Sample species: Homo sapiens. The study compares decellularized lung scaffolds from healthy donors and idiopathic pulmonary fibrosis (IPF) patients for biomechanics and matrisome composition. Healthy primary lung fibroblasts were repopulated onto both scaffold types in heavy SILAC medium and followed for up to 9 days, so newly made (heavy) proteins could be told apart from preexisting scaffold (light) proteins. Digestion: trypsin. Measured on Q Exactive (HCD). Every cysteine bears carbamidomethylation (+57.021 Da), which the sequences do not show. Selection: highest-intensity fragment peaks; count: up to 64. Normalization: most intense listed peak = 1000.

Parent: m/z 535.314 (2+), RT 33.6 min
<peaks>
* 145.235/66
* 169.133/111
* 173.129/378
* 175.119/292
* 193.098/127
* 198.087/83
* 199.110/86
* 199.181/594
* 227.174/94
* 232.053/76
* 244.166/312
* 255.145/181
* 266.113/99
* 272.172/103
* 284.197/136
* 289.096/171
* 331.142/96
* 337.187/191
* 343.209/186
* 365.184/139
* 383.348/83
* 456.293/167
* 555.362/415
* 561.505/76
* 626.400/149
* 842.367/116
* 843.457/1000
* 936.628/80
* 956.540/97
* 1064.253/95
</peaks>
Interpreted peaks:
m/z 175.119: y(1)
m/z 272.172: y(2)
m/z 343.209: y(3)
m/z 456.293: y(4)
m/z 555.362: y(5)
m/z 626.400: y(6)
m/z 843.457: y(8)
m/z 956.540: y(9)
m/z 227.174: b(2)
m/z 284.197: b(3)
m/z 255.145: y(2)-NH3
m/z 199.181: a(2)
m/z 289.096: internal-GCA
m/z 331.142: internal-LGC
Possible peptides:
1. LLGCAVLAPR - high, 99%
Matched intensity: 63%
Bonds covered: 9 of 9
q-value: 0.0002
Protein match: Carboxypeptidase Z (CPZ, Q66K79)
Protein positions: 99-108
Species: Homo sapiens
Residues the ladder does not order: none